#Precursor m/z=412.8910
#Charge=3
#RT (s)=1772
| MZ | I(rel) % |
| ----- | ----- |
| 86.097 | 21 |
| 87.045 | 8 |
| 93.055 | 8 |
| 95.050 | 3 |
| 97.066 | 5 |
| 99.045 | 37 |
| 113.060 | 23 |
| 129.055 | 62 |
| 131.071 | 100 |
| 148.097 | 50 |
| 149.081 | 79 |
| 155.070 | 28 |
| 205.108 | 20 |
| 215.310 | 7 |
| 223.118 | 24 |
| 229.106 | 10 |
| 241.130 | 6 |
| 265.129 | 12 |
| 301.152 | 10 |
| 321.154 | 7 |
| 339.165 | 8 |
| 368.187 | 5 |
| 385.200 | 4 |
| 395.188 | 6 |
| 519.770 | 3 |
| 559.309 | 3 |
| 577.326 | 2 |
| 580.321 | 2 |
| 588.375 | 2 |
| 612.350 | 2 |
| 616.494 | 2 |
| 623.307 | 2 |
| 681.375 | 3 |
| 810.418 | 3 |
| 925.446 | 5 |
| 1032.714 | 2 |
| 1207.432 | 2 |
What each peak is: 580.321 = y4, 681.375 = y5, 810.418 = y6, 925.446 = y7, 519.770 = y8++, 86.097 = imm L/I
Putative peptide: VVLDETNKYR
Reliability: fairly confident, 90%
Chemical formula: C54H89N15O18
Monoisotopic mass: 1235.6510 Da
Explained intensity: 7%
Bond coverage: 5 of 9
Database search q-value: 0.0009
Source protein: Clathrin heavy chain (PF3D7_1219100, Q8I5L6)
Species: Plasmodium falciparum
Residues the ladder does not order: N7-R10

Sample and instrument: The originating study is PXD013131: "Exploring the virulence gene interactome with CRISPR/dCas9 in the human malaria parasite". The specimen is from Plasmodium falciparum 3D7. Sample details: strain: 3D7. Cleavage enzyme: trypsin. Mass spectrometer Q Exactive HF-X, fragmentation HCD.